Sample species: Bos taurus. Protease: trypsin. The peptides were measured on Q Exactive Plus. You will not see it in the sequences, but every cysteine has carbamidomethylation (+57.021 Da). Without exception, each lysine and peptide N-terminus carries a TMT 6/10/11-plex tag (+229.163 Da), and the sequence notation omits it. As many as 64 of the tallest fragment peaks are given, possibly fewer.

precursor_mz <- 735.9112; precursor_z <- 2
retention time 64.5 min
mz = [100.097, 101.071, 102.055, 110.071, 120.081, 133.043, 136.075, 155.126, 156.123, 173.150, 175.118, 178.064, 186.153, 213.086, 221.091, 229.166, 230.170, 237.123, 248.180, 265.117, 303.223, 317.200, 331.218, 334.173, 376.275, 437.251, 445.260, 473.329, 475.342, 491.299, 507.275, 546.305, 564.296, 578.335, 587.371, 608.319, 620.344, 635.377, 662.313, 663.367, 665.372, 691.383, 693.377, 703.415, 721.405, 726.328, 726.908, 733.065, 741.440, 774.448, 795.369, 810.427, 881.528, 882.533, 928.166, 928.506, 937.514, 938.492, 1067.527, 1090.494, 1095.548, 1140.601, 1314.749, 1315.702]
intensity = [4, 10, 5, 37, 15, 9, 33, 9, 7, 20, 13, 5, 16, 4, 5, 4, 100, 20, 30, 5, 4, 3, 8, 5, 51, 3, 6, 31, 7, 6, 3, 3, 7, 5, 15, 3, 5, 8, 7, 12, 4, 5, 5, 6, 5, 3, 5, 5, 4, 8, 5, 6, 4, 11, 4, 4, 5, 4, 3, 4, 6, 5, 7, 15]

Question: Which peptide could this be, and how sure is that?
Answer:
#1 TASGFSLSDK, probability 0.99

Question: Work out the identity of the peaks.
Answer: y1 = 376.275 | y2 = 491.299 | y3 = 578.335 | y9 = 1140.601 | b1 = 331.218 | b4 = 546.305 | b5 = 693.377 | b9 = 1095.548 | a1 = 303.223 | precursor-H2O^2 = 726.908 | immonium F = 120.081 | cleaved tag = 230.170

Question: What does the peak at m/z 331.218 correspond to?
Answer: m/z: 331.218 | Ion: b1 | Description: the first residue (T), charge 1+

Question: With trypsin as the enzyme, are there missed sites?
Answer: No, none.